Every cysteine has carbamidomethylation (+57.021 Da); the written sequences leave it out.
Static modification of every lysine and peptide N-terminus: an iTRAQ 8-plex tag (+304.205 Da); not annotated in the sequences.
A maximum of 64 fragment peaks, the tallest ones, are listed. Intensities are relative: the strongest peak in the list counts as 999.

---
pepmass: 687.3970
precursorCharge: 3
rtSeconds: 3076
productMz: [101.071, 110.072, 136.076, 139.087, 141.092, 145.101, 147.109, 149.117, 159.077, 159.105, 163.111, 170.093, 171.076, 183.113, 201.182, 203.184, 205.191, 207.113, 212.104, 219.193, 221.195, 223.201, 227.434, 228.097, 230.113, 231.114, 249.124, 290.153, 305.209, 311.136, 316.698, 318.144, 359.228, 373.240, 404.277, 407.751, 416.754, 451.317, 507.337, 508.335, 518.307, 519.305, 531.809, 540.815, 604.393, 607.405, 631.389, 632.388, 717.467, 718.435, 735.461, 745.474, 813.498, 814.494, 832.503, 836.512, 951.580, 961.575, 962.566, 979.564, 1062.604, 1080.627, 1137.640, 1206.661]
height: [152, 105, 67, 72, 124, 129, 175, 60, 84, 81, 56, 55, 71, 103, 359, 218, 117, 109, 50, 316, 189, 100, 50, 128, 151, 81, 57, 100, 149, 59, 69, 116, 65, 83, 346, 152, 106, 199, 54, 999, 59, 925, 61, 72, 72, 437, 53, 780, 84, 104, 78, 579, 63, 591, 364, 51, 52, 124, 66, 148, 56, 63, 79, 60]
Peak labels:
- 451.317: y1
- 508.335: y2
- 607.405: y3
- 735.461: y4
- 836.512: y5
- 404.277: b1
- 519.305: b2
- 632.388: b3
- 745.474: b4
- 832.503: b5
- 979.564: b6
- 1080.627: b7
- 1137.640: b8
- 718.435: y4-NH3
- 962.566: y7-H2O
- 814.494: b5-H2O
- 961.575: b6-H2O
- 1062.604: b7-H2O
- 1206.661: b9-H2O
- 604.393: a3
- 951.580: a6
- 159.077: internal TG
- 230.113: internal TQ
- 249.124: internal FT
- 101.071: immonium Q
- 305.209: cleaved tag
Assignment: VDLLSFTGSTQVGK
How sure: high, 99%
Chemical formula: C78[13C]14H154N22[15N]2O28; Mass error: -4.0 ppm; Backbone bonds with an ion: 13 of 13; Residues whose order the peaks leave open: none

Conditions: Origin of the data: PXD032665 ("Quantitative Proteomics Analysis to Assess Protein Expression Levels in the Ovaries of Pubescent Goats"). Species sampled: Capra hircus. Sample details: strain: Anhui white goat; material: ovary; itraq mix: prepubertal and pubertal ovaries. Digestion protease: trypsin. What were the spectra measured on? Q Exactive HF.